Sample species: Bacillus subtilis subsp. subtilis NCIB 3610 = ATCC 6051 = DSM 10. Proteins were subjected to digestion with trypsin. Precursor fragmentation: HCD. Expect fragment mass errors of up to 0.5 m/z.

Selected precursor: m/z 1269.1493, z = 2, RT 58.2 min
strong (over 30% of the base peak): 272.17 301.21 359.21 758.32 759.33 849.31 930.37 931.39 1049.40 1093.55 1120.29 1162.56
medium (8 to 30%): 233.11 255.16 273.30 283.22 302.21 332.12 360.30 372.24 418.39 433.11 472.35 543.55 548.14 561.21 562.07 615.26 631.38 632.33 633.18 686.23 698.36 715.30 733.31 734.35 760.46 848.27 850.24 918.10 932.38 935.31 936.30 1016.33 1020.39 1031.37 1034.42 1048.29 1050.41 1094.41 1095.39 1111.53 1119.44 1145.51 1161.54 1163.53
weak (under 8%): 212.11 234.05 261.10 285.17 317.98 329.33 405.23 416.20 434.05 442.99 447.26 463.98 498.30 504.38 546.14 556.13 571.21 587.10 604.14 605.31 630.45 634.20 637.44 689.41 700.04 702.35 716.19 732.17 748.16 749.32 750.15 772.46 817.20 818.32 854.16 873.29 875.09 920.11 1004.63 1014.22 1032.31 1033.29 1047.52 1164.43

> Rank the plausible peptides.
KGDPYATDSLLGLLYGDQSAISPR, 99%

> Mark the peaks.
301.21 is b(3), 359.21 is y(3), 758.32 is y(7), 930.37 is y(9), 1093.55 is y(10), 272.17 is y(2), 1094.41 is y(10) iso1, 632.33 is b(6), 848.27 is b(8), 1048.29 is b(10), 1161.54 is b(11), 561.21 is b(5), 733.31 is b(7), 255.16 is y(2)-NH3, 472.35 is y(4), 283.22 is b(3)-H2O, 360.30 is y(3) iso1, 1031.37 is b(10)-NH3, 715.30 is b(7)-H2O, 615.26 is b(6)-NH3, 1020.39 is a(10), 935.31 is b(9), 630.45 is y(6), 873.29 is y(8), 604.14 is a(6)

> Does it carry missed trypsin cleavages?
Yes, 1; the enzyme did not cut after K1.

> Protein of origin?
Aspartokinase 1 (dapG, Q04795), residues 46 to 69.

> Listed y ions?
y2, y3, y4, y6, y7, y8, y9 and y10.